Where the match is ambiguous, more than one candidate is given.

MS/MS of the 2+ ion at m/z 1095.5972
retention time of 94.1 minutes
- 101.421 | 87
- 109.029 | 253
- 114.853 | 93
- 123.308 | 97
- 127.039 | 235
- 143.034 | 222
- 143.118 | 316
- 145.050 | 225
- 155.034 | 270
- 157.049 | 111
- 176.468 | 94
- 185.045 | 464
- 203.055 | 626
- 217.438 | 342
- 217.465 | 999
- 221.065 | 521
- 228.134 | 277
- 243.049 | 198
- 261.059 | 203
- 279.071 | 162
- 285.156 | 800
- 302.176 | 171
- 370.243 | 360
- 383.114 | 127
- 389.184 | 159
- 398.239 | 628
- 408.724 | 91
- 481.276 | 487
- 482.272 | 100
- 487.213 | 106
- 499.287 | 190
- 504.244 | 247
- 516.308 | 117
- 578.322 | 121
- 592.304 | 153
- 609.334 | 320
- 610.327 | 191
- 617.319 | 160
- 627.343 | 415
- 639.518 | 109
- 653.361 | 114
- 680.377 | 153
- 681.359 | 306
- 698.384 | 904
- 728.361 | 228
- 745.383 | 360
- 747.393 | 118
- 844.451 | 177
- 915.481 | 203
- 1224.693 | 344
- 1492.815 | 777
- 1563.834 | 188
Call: [+57.0215]-LGGLTQAPGNPVLAVQINQDK [more likely than not]
Precursor neutral mass: 2189.180 Da
Peak annotations: 143.118 a1, 228.134 b2, 285.156 b3, 370.243 a4, 398.239 b4, 481.276 b5-H2O, 487.213 y4-NH3, 499.287 b5, 504.244 y4, 609.334 b6-H2O, 610.327 b6-NH3, 617.319 y5, 627.343 b6, 680.377 b7-H2O, 681.359 b7-NH3, 698.384 b7, 728.361 y6-NH3, 745.383 y6, 844.451 y7, 915.481 y8, 1224.693 y11, 1492.815 y14, 1563.834 y15

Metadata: The sample was obtained from Homo sapiens. The study maps RNA-binding proteins (the RBPome) of primary T helper cells by UV crosslinking followed by oligo-dT RNA interactome capture and orthogonal organic phase separation. This human RNA interactome capture subset compares UV-crosslinked with non-crosslinked CD4+ T cell blasts cultured under TH0 conditions from separate donors, plus one induced regulatory T cell sample. Protein digestion was performed with trypsin. Tandem mass spectra were obtained on Q Exactive HF by means of HCD fragmentation.